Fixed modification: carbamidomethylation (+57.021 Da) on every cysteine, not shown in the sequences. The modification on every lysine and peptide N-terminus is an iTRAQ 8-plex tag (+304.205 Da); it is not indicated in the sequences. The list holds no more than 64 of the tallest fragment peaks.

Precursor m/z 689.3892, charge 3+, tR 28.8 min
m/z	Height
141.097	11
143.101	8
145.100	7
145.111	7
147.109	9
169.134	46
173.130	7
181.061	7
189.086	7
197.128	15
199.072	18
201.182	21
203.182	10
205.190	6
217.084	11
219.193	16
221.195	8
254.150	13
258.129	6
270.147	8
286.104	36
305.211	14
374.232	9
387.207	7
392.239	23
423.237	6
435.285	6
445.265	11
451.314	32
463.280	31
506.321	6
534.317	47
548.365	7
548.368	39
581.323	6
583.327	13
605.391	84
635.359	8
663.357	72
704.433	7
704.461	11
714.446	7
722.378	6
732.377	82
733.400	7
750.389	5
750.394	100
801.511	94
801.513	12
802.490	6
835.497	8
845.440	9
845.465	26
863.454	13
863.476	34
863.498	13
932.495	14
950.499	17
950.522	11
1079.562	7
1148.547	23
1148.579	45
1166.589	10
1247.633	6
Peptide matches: {"SAAESISESVPVGPK": "99%"}
Modifications: only the fixed ones; Explained intensity: 63%; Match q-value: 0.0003; From protein: Ubiquitin carboxyl-terminal hydrolase 5 (Usp5, P56399); Species: Mus musculus; Precursor neutral mass: 2065.146 Da; Stretches of unproven order: none
Peaks accounted for:
ion	m/z
int(VP-CO)	169.134
int(VP)	197.128
int(PVG)	254.150
cleaved tag	305.211
b1	392.239
a2	435.285
b2-H2O	445.265
y1	451.314
b2	463.280
a3	506.321
b3	534.317
y2	548.368
y3	605.391
b4	663.357
y4	704.461
b5-H2O	732.377
b5	750.394
y5	801.513
b6-H2O	845.465
b6	863.476
b7-H2O	932.495
b7	950.499
b8	1079.562
b9-H2O	1148.579
b9	1166.589
b10-H2O	1247.633

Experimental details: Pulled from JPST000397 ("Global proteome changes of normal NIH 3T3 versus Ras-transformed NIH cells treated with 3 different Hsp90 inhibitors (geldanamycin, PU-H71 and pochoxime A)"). This one is from Mus musculus. Recorded for this sample: material: cultured fibroblast cells; time: 24 h treatment; medium: DMEM with 10% fetal bovine serum; mixed in run: normal NIH-3T3 and Ras-transformed NIH-3T3 cells treated with vehicle (DMSO), geldanamycin, PU-H71 or pochoxime A. Digestion of the proteins employed trypsin. For these measurements the instrument was TripleTOF 5600.